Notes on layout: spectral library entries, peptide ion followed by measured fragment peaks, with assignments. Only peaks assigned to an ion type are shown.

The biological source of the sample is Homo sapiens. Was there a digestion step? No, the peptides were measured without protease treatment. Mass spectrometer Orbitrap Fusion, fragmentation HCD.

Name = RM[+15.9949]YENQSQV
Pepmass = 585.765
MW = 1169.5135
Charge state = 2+
#m/z	intensidade (%)	atribuição
84.044	41	imm(E-H2O)
101.070	34	imm(Q)
198.087	16	QS-H2O internal
216.098	34	QS internal
228.134	44	y(2)-H2O
229.118	44	y(2)-NH3
246.144	42	y(2)
304.144	19	b(2)
316.150	22	y(3)-NH3
333.175	17	y(3)
355.648	23	b(5)(2+)
419.679	41	b(6)(2+)
454.188	39	b(7)-H2O(2+)
463.195	28	b(7)(2+)
467.206	50	b(3)
518.217	81	b(8)-H2O(2+)
527.223	100	b(8)(2+)
532.251	35	b(4)-CH4SO
576.757	53	precursor-H2O(2+)
577.253	59	precursor-NH3(2+)
596.248	65	b(4)
646.293	44	b(5)-CH4SO
710.291	62	b(5)
774.352	26	b(6)-CH4SO
838.349	75	b(6)
861.379	29	b(7)-CH4SO
907.373	15	b(7)-H2O
925.379	81	b(7)
1053.438	23	b(8)
Chance of being right: 0.99

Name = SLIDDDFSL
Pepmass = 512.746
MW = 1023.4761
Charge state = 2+
#m/z	intensidade (%)	atribuição
86.096	100	imm(L/I)
120.081	38	imm(F)
132.102	69	y(1)
173.128	71	a(2)
201.123	43	b(2)
203.066	3	DD-CO internal
219.134	46	y(2)
229.118	6	ID internal
231.061	8	DD internal
235.108	8	FS internal
314.208	8	b(3)
344.145	4	IDD internal
346.088	15	DDD internal
429.235	4	b(4)
459.173	10	IDDD internal
465.162	5	DDFS internal
493.157	5	DDDF internal
503.741	6	precursor-H2O(2+)
544.262	5	b(5)
641.278	6	b(6)-H2O
659.289	9	b(6)
693.273	11	y(6)-H2O
711.284	5	y(6)
778.361	4	a(7)
788.346	7	b(7)-H2O
806.357	24	b(7)
824.367	14	y(7)
875.378	18	b(8)-H2O
893.388	27	b(8)
Chance of being right: 0.99